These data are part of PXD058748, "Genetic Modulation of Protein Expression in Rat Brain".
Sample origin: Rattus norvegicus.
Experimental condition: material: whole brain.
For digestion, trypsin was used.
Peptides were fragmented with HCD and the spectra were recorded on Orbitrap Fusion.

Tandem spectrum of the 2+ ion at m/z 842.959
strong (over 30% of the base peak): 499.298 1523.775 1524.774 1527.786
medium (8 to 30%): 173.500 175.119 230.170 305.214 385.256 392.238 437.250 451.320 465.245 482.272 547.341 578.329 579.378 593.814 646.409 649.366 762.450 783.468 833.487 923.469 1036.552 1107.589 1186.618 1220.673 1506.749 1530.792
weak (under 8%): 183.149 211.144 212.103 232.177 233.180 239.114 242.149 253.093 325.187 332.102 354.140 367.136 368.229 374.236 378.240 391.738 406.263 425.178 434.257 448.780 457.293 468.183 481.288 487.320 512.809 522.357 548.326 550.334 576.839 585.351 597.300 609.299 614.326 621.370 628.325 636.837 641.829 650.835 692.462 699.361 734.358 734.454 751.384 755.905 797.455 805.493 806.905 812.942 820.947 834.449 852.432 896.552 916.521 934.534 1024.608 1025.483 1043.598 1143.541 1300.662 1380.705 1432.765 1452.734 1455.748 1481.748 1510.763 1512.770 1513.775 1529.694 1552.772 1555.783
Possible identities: {"(+304.21)-C(+57.02)LALATHDNPLR": "high"}
Backbone bonds with an ion: 11 of 11
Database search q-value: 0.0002
What each peak is: y1 at 175.12 | internal PL-CO at 183.15 | internal PL at 211.14 | internal NP at 212.10 | internal TH at 239.11 | internal HD at 253.09 | tag ion at 305.21 | internal NPL at 325.19 | internal THD at 354.14 | internal HDN at 367.14 | y3-NH3 at 368.23 | y3 at 385.26 | internal ATHD at 425.18 | a1 at 437.25 | b1 at 465.25 | internal THDN at 468.18 | y4-H2O at 481.29 | y4-NH3 at 482.27 | y4 at 499.30 | a2 at 550.33 | b2 at 578.33 | b8 2+ at 593.81 | y5-NH3 at 597.30 | y5 at 614.33 | a3 at 621.37 | b9-H2O 2+ at 641.83 | b3 at 649.37 | b9 2+ at 650.84 | b10 2+ at 699.36 | y6-NH3 at 734.36 | a4 at 734.45 | y6 at 751.38 | b11 2+ at 755.91 | b4 at 762.45 | a5 at 805.49 | b5 at 833.49 | precursor-NH3 2+ at 834.45 | y7 at 852.43 | b6-H2O at 916.52 | y8 at 923.47 | b6 at 934.53 | y9 at 1036.55 | y10 at 1107.59 | b8 at 1186.62 | y11 at 1220.67 | b9 at 1300.66